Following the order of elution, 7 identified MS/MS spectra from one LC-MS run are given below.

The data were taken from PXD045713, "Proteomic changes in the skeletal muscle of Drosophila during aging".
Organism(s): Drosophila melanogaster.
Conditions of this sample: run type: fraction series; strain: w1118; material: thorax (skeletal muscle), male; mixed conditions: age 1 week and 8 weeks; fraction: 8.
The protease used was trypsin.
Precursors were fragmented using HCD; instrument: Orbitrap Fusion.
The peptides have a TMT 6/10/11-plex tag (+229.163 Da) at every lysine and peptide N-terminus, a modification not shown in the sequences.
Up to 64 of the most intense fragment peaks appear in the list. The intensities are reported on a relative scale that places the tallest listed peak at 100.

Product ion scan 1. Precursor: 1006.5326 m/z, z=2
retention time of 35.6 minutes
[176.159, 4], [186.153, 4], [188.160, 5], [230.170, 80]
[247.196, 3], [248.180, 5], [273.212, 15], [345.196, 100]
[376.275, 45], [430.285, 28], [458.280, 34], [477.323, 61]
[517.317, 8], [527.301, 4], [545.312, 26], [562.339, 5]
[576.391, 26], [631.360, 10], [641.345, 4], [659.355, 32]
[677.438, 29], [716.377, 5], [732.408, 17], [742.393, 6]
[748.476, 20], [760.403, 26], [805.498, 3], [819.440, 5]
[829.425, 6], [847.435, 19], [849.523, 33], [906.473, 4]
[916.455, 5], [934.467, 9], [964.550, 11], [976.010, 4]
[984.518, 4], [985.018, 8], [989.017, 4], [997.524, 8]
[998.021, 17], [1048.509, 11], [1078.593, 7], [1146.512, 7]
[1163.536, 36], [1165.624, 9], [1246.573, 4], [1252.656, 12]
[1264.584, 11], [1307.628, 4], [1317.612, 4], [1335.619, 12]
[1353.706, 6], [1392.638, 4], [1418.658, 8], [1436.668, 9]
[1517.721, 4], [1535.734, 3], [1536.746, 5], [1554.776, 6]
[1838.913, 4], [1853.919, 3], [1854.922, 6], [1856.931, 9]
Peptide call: DISNTSSNDTATVTK
Assignment confidence: 99%
PTMs: only the fixed ones | Precursor mass error: +1.6 ppm | Protein's organism: Drosophila melanogaster
Marked peaks: 376.275 (y_1), 477.323 (y_2), 576.391 (y_3), 677.438 (y_4), 748.476 (y_5), 849.523 (y_6), 964.550 (y_7), 1078.593 (y_8), 1165.624 (y_9), 1252.656 (y_10), 1353.706 (y_11), 1554.776 (y_13), 345.196 (b_1), 458.280 (b_2), 545.312 (b_3), 659.355 (b_4), 760.403 (b_5), 847.435 (b_6), 934.467 (b_7), 1048.509 (b_8), 1163.536 (b_9), 1264.584 (b_10), 1335.619 (b_11), 1436.668 (b_12), 1535.734 (b_13), 527.301 (b_3-H2O), 641.345 (b_4-H2O), 742.393 (b_5-H2O), 829.425 (b_6-H2O), 916.455 (b_7-H2O), 1146.512 (b_9-NH3), 1246.573 (b_10-H2O), 1317.612 (b_11-H2O), 1418.658 (b_12-H2O), 1517.721 (b_13-H2O), 430.285 (a_2), 517.317 (a_3), 631.360 (a_4), 732.408 (a_5), 819.440 (a_6), 906.473 (a_7), 1307.628 (a_11), 997.524 (precursor-H2O++), 998.021 (precursor-NH3++), 230.170 (intact tag), 1536.746 (b_13 isotope)

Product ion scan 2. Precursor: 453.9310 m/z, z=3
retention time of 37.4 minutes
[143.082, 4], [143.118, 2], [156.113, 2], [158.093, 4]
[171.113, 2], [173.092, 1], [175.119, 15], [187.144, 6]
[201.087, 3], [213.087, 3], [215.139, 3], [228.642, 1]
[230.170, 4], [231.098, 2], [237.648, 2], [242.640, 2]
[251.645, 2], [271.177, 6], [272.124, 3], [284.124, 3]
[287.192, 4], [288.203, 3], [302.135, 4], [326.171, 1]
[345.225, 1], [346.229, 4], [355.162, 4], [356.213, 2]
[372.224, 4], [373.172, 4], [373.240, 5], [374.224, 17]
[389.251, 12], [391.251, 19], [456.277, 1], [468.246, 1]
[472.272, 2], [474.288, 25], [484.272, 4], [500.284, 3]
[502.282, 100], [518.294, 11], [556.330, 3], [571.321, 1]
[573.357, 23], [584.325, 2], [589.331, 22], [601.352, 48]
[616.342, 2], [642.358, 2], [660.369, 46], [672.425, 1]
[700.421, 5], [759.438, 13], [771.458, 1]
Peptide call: GSQVVAAETIR
Assignment confidence: 99%
PTMs: only the fixed ones | Precursor mass error: -0.7 ppm | Protein's organism: Drosophila melanogaster
Marked peaks: 175.119 (y_1), 288.203 (y_2), 389.251 (y_3), 518.294 (y_4), 589.331 (y_5), 660.369 (y_6), 759.438 (y_7), 287.192 (b_1), 374.224 (b_2), 502.282 (b_3), 601.352 (b_4), 700.421 (b_5), 771.458 (b_6), 158.093 (y_1-NH3), 271.177 (y_2-NH3), 372.224 (y_3-NH3), 500.284 (y_4-H2O), 571.321 (y_5-H2O), 642.358 (y_6-H2O), 356.213 (b_2-H2O), 484.272 (b_3-H2O), 584.325 (b_4-NH3), 346.229 (a_2), 474.288 (a_3), 573.357 (a_4), 672.425 (a_5), 143.082 (int(AA)), 143.118 (int(VA-CO)), 171.113 (int(VA)), 173.092 (int(AE-CO)), 187.144 (int(TI-CO)), 201.087 (int(AE)), 213.087 (int(ET-H2O)), 215.139 (int(TI)), 231.098 (int(ET)), 272.124 (int(AAE)), 284.124 (int(AET-H2O)), 302.135 (int(AET)), 373.172 (int(AAET)), 230.170 (intact tag)

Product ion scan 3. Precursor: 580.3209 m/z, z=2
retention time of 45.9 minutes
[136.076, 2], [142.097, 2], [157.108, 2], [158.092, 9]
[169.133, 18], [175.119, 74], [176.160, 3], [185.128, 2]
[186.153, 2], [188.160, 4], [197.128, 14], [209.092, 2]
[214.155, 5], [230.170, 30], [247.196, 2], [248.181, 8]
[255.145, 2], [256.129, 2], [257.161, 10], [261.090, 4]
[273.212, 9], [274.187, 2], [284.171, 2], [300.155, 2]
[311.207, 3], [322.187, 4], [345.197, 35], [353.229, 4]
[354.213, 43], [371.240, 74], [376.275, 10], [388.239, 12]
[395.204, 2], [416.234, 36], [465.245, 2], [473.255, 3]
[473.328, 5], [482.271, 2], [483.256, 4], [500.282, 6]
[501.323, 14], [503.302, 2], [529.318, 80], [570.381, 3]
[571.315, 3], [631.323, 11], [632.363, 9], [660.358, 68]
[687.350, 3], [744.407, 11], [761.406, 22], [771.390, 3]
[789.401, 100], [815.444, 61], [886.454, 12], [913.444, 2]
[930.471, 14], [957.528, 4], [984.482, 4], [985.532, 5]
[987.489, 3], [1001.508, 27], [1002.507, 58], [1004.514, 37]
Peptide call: DALMEPVR
Assignment confidence: 99%
PTMs: only the fixed ones | Precursor mass error: +0.2 ppm | Protein's organism: Drosophila melanogaster
Marked peaks: 175.119 (y_1), 274.187 (y_2), 371.240 (y_3), 500.282 (y_4), 631.323 (y_5), 744.407 (y_6), 815.444 (y_7), 345.197 (b_1), 416.234 (b_2), 529.318 (b_3), 660.358 (b_4), 789.401 (b_5), 886.454 (b_6), 157.108 (y_1-H2O), 158.092 (y_1-NH3), 257.161 (y_2-NH3), 353.229 (y_3-H2O), 354.213 (y_3-NH3), 482.271 (y_4-H2O), 483.256 (y_4-NH3), 771.390 (b_5-H2O), 388.239 (a_2), 501.323 (a_3), 632.363 (a_4), 761.406 (a_5), 571.315 (precursor-H2O++), 169.133 (int(PV-CO)), 185.128 (int(AL)), 197.128 (int(PV)), 261.090 (int(ME)), 230.170 (intact tag)

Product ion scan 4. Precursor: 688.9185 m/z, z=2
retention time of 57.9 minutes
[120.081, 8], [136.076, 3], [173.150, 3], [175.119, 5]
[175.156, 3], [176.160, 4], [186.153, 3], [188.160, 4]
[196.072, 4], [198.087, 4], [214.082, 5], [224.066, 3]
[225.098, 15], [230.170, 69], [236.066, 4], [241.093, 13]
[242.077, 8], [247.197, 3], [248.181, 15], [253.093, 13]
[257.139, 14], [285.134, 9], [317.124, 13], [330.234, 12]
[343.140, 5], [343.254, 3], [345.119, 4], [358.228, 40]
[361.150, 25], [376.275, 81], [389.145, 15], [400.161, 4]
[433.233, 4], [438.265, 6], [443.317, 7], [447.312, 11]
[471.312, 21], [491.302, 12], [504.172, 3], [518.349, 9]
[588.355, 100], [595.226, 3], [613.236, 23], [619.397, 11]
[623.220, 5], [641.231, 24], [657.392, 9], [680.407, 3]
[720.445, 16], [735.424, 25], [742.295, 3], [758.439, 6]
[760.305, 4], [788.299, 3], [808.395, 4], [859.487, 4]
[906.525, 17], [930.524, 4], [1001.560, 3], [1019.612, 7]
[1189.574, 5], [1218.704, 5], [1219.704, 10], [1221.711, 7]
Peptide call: QIWTTAAK
Assignment confidence: 99%
PTMs: only the fixed ones | Precursor mass error: -0.4 ppm | Protein's organism: Drosophila melanogaster
Marked peaks: 376.275 (y_1), 447.312 (y_2), 518.349 (y_3), 619.397 (y_4), 720.445 (y_5), 906.525 (y_6), 1019.612 (y_7), 358.228 (b_1), 471.312 (b_2), 657.392 (b_3), 758.439 (b_4), 859.487 (b_5), 930.524 (b_6), 1001.560 (b_7), 330.234 (a_1), 443.317 (a_2), 680.407 (precursor-NH3++), 230.170 (intact tag)

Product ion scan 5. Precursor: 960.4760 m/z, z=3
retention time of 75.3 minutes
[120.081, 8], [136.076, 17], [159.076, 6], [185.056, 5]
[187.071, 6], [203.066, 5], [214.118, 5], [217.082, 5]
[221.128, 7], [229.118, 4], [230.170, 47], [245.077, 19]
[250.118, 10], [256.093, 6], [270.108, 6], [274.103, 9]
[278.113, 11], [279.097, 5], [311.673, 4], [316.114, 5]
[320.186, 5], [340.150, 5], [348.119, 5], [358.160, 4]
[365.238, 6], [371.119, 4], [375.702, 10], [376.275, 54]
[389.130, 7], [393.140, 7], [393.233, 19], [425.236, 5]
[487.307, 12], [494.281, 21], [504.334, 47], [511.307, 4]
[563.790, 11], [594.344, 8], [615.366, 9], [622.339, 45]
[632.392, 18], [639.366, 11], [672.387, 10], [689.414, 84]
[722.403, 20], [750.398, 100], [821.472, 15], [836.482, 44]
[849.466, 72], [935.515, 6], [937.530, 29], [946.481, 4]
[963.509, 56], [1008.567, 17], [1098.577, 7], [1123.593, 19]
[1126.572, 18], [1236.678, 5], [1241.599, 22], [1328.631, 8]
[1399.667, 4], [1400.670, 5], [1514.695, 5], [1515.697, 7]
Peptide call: YTQQVNYDSADELDATFGQQK
Assignment confidence: 99%
PTMs: only the fixed ones | Precursor mass error: +1.2 ppm | Protein's organism: Drosophila melanogaster
Marked peaks: 376.275 (y_1), 504.334 (y_2), 632.392 (y_3), 689.414 (y_4), 836.482 (y_5), 937.530 (y_6), 1008.567 (y_7), 1123.593 (y_8), 1236.678 (y_9), 393.233 (b_1), 494.281 (b_2), 622.339 (b_3), 750.398 (b_4), 849.466 (b_5), 963.509 (b_6), 1126.572 (b_7), 1241.599 (b_8), 1328.631 (b_9), 1399.667 (b_10), 1514.695 (b_11), 487.307 (y_2-NH3), 615.366 (y_3-NH3), 672.387 (y_4-NH3), 946.481 (b_6-NH3), 365.238 (a_1), 594.344 (a_3), 722.403 (a_4), 821.472 (a_5), 935.515 (a_6), 1098.577 (a_7), 159.076 (int(SA)), 185.056 (int(DS-H2O)), 187.071 (int(AD)), 203.066 (int(DS)), 214.118 (int(VN)), 217.082 (int(DE-CO)), 229.118 (int(LD)), 245.077 (int(DE)), 250.118 (int(NY-CO)), 256.093 (int(DSA-H2O)), 274.103 (int(DSA)), 278.113 (int(NY)), 279.097 (int(YD)), 316.114 (int(ADE)), 340.150 (int(DEL-H2O)), 358.160 (int(DEL)), 389.130 (int(DSAD)), 393.140 (int(NYD)), 120.081 (imm F), 136.076 (imm Y), 230.170 (intact tag), 1400.670 (b_10 isotope), 1515.697 (b_11 isotope)

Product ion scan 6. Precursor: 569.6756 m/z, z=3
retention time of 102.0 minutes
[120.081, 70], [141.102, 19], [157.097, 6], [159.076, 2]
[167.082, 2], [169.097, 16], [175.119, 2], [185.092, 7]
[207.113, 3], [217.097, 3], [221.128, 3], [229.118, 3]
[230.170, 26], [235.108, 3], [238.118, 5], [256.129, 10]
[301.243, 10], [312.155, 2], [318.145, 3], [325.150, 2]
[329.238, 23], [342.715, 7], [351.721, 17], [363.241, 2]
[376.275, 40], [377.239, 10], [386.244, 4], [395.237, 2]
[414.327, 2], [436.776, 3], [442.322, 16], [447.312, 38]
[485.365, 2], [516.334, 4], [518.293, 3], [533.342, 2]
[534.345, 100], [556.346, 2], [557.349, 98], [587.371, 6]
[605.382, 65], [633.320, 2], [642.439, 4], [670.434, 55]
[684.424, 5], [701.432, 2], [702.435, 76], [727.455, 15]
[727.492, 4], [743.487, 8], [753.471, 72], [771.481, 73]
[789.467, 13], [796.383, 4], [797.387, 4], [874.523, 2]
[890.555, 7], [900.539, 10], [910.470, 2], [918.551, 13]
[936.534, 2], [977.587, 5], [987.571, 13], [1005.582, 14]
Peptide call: VIDLTFSPASAK
Assignment confidence: 99%
PTMs: only the fixed ones | Precursor mass error: +1.7 ppm | Protein's organism: Drosophila melanogaster
Marked peaks: 376.275 (y_1), 447.312 (y_2), 534.345 (y_3), 605.382 (y_4), 702.435 (y_5), 351.721 (y_5++), 789.467 (y_6), 395.237 (y_6++), 936.534 (y_7), 329.238 (b_1), 442.322 (b_2), 557.349 (b_3), 670.434 (b_4), 771.481 (b_5), 918.551 (b_6), 1005.582 (b_7), 516.334 (y_3-H2O), 587.371 (y_4-H2O), 684.424 (y_5-H2O), 342.715 (y_5-H2O++), 753.471 (b_5-H2O), 900.539 (b_6-H2O), 987.571 (b_7-H2O), 301.243 (a_1), 414.327 (a_2), 642.439 (a_4), 743.487 (a_5), 890.555 (a_6), 977.587 (a_7), 141.102 (int(PA-CO)), 157.097 (int(SP-CO)), 159.076 (int(AS)), 167.082 (int(SP-H2O)), 169.097 (int(PA)), 185.092 (int(SP)), 207.113 (int(FS-CO)), 217.097 (int(FS-H2O)), 229.118 (int(ID)), 235.108 (int(FS)), 238.118 (int(SPA-H2O)), 256.129 (int(SPA)), 120.081 (imm F), 230.170 (intact tag)

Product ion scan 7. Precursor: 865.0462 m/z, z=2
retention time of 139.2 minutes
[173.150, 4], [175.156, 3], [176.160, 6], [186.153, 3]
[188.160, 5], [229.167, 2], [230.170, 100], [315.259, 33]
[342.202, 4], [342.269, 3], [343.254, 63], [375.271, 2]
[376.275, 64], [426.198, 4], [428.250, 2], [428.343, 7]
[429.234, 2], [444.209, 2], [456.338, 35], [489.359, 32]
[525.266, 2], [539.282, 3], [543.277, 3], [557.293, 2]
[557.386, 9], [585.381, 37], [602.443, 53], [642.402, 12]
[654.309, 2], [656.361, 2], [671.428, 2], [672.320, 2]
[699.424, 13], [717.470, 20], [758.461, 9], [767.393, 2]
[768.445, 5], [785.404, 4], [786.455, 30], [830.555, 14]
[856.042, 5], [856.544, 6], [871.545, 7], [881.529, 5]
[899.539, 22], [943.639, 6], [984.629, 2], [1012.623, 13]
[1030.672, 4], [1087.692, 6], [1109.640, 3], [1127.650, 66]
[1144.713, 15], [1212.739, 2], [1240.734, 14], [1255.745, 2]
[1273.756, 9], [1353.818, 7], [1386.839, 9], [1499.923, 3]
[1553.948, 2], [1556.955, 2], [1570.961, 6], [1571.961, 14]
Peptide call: LLEGGSLLDIIK
Assignment confidence: 99%
PTMs: only the fixed ones | Precursor mass error: -1.4 ppm | Protein's organism: Drosophila melanogaster
Marked peaks: 376.275 (y_1), 489.359 (y_2), 602.443 (y_3), 717.470 (y_4), 830.555 (y_5), 943.639 (y_6), 1030.672 (y_7), 1087.692 (y_8), 1144.713 (y_9), 1273.756 (y_10), 1386.839 (y_11), 343.254 (b_1), 456.338 (b_2), 585.381 (b_3), 642.402 (b_4), 699.424 (b_5), 786.455 (b_6), 899.539 (b_7), 1012.623 (b_8), 1127.650 (b_9), 1240.734 (b_10), 1353.818 (b_11), 1255.745 (y_10-H2O), 768.445 (b_6-H2O), 881.529 (b_7-H2O), 1109.640 (b_9-H2O), 315.259 (a_1), 428.343 (a_2), 557.386 (a_3), 671.428 (a_5), 758.461 (a_6), 871.545 (a_7), 984.629 (a_8), 1212.739 (a_10), 856.042 (precursor-H2O++), 342.202 (int(LLD)), 429.234 (int(SLLD)), 230.170 (intact tag), 856.544 (precursor-H2O++ isotope)